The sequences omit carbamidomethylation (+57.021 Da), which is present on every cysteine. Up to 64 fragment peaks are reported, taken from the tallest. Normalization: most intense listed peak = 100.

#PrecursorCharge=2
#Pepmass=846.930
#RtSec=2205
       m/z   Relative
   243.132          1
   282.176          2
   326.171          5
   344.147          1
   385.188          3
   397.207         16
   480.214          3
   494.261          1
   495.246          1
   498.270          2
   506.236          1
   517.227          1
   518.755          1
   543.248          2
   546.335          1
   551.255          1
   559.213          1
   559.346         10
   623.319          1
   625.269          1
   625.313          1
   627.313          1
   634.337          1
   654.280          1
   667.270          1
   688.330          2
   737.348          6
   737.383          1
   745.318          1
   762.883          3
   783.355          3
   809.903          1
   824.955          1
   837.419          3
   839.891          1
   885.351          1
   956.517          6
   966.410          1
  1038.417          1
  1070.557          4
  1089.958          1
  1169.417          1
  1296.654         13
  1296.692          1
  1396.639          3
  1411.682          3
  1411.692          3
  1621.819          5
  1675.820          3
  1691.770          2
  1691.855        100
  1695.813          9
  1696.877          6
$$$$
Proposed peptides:
1. APIDPENPNWPTTLK	0.99
Modified residues: none
Calculated mass: 1691.8519 Da
Intensity explained: 31%
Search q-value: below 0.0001
Source protein: TonB-dependent receptor (CCNA_00615, A0A0H3C5V2)
Location: 385-399
Species: Caulobacter vibrioides
Order not shown by the fragments: P8-W10, P11-K15
Fragment assignments: 559.346 is y5, 956.517 is y8, 1070.557 is y9, 1296.654 is y11, 1411.682 is y12, 762.883 is y13²⁺, 1621.819 is y14, 282.176 is b3, 397.207 is b4, 494.261 is b5, 737.348 is b7, 326.171 is internal PID, 385.188 is internal WPT

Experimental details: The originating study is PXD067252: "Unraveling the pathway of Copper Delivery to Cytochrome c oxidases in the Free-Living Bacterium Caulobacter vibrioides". Sample species: Caulobacter vibrioides NA1000. Experimental condition: strain: NA1000; material: whole cells. The proteins had been digested by trypsin. Note that the instrument was timsTOF Pro.